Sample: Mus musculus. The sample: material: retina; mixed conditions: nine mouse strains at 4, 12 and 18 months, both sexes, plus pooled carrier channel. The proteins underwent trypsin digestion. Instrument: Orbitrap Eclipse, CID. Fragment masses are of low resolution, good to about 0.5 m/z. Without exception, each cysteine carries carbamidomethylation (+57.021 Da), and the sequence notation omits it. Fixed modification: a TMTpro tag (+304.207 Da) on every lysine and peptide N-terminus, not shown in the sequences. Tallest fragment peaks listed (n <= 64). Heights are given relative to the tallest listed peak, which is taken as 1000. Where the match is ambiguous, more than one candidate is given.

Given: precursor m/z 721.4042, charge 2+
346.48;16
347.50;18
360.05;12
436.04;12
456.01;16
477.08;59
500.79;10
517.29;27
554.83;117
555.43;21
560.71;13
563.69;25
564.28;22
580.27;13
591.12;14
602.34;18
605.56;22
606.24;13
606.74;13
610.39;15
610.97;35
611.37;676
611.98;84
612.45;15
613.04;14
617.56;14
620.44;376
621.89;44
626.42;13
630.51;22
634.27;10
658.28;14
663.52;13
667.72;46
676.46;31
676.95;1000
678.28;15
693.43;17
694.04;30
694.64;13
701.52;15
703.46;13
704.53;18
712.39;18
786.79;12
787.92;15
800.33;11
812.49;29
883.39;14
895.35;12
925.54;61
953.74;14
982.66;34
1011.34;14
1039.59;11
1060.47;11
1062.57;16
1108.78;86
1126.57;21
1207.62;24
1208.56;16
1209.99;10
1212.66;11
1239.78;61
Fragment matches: y6 = 517.29 | y7 +I = 630.51 | b4 = 812.49 | b5 +I = 925.54 | b6 +G = 982.66 | b8 +GS = 1126.57 | b9 +I = 1239.78 | b8-H2O = 1108.78
Peptide matches:
  FSSWIGGSILA, very likely, 90%
Mods: only the fixed ones
Theoretical neutral mass: 1440.7938 Da
Precursor error: +0.1 ppm
Intensity explained: 10%
Backbone bonds with an ion: 5 of 10
Protein's organism: Mus musculus
Termini: one end was not made by the enzyme
Order not shown by the fragments: F1-W4, G7-S8, L10-A11